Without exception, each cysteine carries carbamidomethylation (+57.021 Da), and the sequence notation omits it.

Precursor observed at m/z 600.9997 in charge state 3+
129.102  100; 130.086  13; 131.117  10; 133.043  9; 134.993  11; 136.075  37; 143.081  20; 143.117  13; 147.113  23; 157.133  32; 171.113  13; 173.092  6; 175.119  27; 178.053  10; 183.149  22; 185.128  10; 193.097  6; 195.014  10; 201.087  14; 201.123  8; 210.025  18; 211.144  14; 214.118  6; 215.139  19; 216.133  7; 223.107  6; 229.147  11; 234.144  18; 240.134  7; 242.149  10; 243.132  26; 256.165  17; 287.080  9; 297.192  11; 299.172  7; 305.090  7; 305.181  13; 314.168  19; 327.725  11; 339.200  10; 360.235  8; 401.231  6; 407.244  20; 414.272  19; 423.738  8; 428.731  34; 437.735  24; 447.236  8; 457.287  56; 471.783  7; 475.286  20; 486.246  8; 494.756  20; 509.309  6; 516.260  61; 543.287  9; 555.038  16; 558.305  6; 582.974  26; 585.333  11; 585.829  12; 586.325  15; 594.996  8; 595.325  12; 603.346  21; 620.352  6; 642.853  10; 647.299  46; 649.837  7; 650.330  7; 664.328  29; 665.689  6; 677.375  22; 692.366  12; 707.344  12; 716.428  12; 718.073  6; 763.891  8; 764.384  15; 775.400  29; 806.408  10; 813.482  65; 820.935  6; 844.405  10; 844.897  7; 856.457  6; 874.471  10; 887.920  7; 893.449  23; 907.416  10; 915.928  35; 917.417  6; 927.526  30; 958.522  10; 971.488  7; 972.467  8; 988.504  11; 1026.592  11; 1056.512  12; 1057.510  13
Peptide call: RMLDMKVNPIQGLASK
Confidence: 99%
Also possible: -
PTMs: none
Molecular formula: C77H137N23O22S2
Calculated monoisotopic mass: 1799.9750 Da
Error: +1.3 ppm
Backbone bonds with an ion: 13 of 15
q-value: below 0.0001
Source protein: Cytochrome c oxidase subunit 4 isoform 1, mitochondrial (COX4I1, P13073)
Position in protein: 144-159
Taxon: Homo sapiens
Observed mass: 1799.977 Da
Assignments: 147.113 (y1), 234.144 (y2), 305.181 (y3), 475.286 (y5), 603.346 (y6), 716.428 (y7), 813.482 (y8), 407.244 (y8(2+)), 927.526 (y9), 1026.592 (y10), 401.231 (b3), 516.260 (b4), 647.299 (b5), 775.400 (b6), 874.471 (b7), 437.735 (b7(2+)), 988.504 (b8), 494.756 (b8(2+)), 543.287 (b9(2+)), 692.366 (b12(2+)), 129.102 (y1-H2O), 130.086 (y1-NH3), 216.133 (y2-H2O), 585.333 (y6-H2O), 586.325 (y6-NH3), 856.457 (b7-H2O), 428.731 (b7-H2O(2+)), 486.246 (b8-NH3(2+)), 594.996 (precursor-H2O(3+)), 595.325 (precursor-NH3(3+)), 242.149 (int. GLA), 299.172 (int. IQG), 339.200 (int. PIQ), 509.309 (int. PIQGL)

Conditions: The study covers Homo sapiens and Mus musculus. The proteins were cleaved with trypsin. Run on Q Exactive.